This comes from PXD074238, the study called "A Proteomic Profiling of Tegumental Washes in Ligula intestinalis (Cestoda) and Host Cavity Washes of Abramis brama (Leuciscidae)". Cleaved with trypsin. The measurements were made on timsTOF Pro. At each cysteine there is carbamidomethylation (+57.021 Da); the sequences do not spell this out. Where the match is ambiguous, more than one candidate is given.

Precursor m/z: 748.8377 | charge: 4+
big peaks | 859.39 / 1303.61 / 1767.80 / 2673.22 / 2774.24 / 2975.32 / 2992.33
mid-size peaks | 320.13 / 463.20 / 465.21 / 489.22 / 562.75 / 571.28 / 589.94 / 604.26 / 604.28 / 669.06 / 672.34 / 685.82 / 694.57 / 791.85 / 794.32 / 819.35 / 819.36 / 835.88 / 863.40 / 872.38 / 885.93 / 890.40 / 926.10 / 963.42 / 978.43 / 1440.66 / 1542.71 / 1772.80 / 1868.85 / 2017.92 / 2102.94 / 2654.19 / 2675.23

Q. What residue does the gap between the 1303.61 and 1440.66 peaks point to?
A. The gap is 137.05, which matches histidine (H), residue mass 137.06.

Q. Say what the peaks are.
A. b3 at 320.13 | y3 at 463.20 | internal PETH at 465.21 | b9++ at 489.22 | b10++ at 562.75 | internal PHQHA at 571.28 | y15+++ at 589.94 | b11-H2O++ at 604.26 | y23++++ at 669.06 | b7 at 819.36 | y14++ at 835.88 | y22+++ at 859.39 | b8-H2O at 872.38 | b8 at 890.40 | y8 at 963.42 | y11 at 1303.61 | y12 at 1440.66 | y15 at 1767.80 | y16 at 1868.85 | y18 at 2102.94 | y23 at 2673.22 | y24 at 2774.24 | parent at 2992.33

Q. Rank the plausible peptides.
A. SMTPHQHASFTPETHPDKGLESNQCR
Assignment confidence: high
Alternatives: none